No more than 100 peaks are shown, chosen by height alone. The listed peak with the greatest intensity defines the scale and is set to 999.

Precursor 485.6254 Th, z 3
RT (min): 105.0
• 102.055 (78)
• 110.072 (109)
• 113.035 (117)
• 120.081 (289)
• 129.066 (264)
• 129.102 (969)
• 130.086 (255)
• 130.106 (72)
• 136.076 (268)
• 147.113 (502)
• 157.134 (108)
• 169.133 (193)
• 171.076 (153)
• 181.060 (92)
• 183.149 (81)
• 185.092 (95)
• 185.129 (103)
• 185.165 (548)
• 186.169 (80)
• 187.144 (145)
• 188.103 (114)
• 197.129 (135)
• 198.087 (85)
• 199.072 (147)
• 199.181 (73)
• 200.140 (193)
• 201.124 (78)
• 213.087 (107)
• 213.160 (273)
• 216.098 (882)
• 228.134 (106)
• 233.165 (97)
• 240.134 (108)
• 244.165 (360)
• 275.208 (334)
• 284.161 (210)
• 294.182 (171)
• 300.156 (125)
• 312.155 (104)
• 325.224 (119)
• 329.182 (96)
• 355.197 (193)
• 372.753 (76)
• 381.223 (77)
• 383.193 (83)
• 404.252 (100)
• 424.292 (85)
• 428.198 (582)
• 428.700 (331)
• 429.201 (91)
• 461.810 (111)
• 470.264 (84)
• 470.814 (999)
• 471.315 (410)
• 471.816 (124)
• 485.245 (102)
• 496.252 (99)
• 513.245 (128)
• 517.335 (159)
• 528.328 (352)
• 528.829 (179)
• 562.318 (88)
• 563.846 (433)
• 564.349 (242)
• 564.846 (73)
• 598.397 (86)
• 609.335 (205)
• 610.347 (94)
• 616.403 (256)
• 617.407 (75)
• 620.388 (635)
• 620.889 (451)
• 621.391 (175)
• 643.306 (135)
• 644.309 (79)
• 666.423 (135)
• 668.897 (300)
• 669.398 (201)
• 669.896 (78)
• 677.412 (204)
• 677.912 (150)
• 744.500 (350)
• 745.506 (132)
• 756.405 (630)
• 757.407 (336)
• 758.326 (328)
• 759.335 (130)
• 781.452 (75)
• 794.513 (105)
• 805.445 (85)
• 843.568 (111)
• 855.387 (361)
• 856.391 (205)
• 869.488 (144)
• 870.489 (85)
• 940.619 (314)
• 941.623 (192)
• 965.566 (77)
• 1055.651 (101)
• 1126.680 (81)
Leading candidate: TNLADPVKVIEKK
Confidence in the match: firm
Modifications: none
Molecular formula: C65H115N17O20
Backbone bonds with an ion: 12 of 12
Source protein: Dehydrogenase/reductase SDR family member 9 (DHRS9, Q9BPW9)
Protein positions: 211-223
Species: Homo sapiens
Order not shown by the fragments: none
Matched peaks: 102.06 imm E; 129.10 y1-H2O+; 130.09 y1-NH3+; 130.11 y1-H2O+ isotope; 147.11 y1+; 157.13 internal LA-CO; 169.13 internal PV-CO; 185.09 internal DP-CO; 185.13 internal LA; 185.17 internal VI-CO; 186.17 internal VI-CO isotope; 188.10 a2+; 197.13 internal PV; 198.09 b2-H2O+; 199.07 b2-NH3+; 200.14 internal NL-CO; 213.09 internal DP; 213.16 internal VI; 216.10 b2+; 228.13 internal NL; 275.21 y2+; 300.16 internal LAD; 312.16 b3-NH3+; 325.22 internal PVK; 329.18 b3+; 372.75 y6++; 383.19 b4-NH3+; 404.25 y3+; 424.29 internal PVKV; 461.81 y8-H2O++; 470.81 y8++; 471.32 y8++ isotope; 471.82 y8++ 2nd isotope; 517.34 y4+; 528.33 y9++; 528.83 y9++ isotope; 563.85 y10++; 564.35 y10++ isotope; 564.85 y10++ 2nd isotope; 598.40 y5-H2O+; 616.40 y5+; 617.41 y5+ isotope; 620.39 y11++; 620.89 y11++ isotope; 621.39 y11++ 2nd isotope; 666.42 internal PVKVIE; 668.90 y12-NH3++; 669.40 y12-NH3++ isotope; 669.90 y12-NH3++ 2nd isotope; 677.41 y12++; 677.91 y12++ isotope; 744.50 y6+; 745.51 y6+ isotope; 843.57 y7+; 940.62 y8+; 941.62 y8+ isotope; 1055.65 y9+; 1126.68 y10+

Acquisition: Species sampled: Homo sapiens. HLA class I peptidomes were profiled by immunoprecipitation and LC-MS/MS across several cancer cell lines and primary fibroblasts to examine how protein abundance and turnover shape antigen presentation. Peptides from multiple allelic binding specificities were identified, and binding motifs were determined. Frag. method: HCD.